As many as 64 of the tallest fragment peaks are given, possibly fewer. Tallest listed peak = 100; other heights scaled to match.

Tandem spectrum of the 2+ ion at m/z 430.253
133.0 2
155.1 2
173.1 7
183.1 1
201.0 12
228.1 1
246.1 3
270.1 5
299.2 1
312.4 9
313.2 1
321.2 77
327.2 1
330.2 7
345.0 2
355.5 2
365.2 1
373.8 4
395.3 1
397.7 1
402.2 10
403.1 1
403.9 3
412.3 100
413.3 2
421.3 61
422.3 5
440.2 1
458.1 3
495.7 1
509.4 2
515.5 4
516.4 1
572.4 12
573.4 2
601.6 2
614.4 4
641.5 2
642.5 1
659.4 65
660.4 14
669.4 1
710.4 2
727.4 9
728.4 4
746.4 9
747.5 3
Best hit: LSSGLRIN
Assignment confidence: 0.99
Mods: none
Formula: C36H66N12O12
Backbone bonds with an ion: 7 of 7
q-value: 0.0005
Source protein: Flagellin (hag, P02968)
Residues: 30-37
Precursor neutral mass: 858.491 Da
Assignments:
| m/z | ion |
|---|---|
| 133.0 | y1 |
| 173.1 | a2 |
| 201.0 | b2 |
| 246.1 | y2 |
| 270.1 | b3-H2O |
| 321.2 | y6-H2O++ |
| 330.2 | y6++ |
| 345.0 | b4 |
| 373.8 | y7++ |
| 402.2 | y3 |
| 403.1 | y3 M+1 |
| 421.3 | precursor-H2O++ |
| 458.1 | b5 |
| 515.5 | y4 |
| 516.4 | y4 M+1 |
| 572.4 | y5 |
| 573.4 | y5 M+1 |
| 614.4 | b6 |
| 641.5 | y6-H2O |
| 642.5 | y6-H2O M+1 |
| 659.4 | y6 |
| 660.4 | y6 M+1 |
| 710.4 | b7-NH3 |
| 727.4 | b7 |
| 746.4 | y7 |
| 747.5 | y7 M+1 |

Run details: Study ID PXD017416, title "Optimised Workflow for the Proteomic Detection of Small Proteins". Sample species: Bacillus subtilis subsp. subtilis str. 168. Cells sonicated; optional small-protein enrichment on 8.5 nm pore styrene-divinylbenzene resin; TCEP/iodoacetamide; digestion with trypsin, Lys-C or Arg-C (RapiGest in main experiment); C18 tips; nanoLC C18 20 cm; top20 CID on Orbitrap Elite or top10 HCD on Q Exactive. Conditions of this sample: strain: 168 trp+; material: cells (intracellular proteins); extract: Lys-C digest; method: LTQ Orbitrap Elite, CID. Protein digestion was performed with trypsin. Dissociation method: CID. Fragment m/z values are accurate only to about 0.5.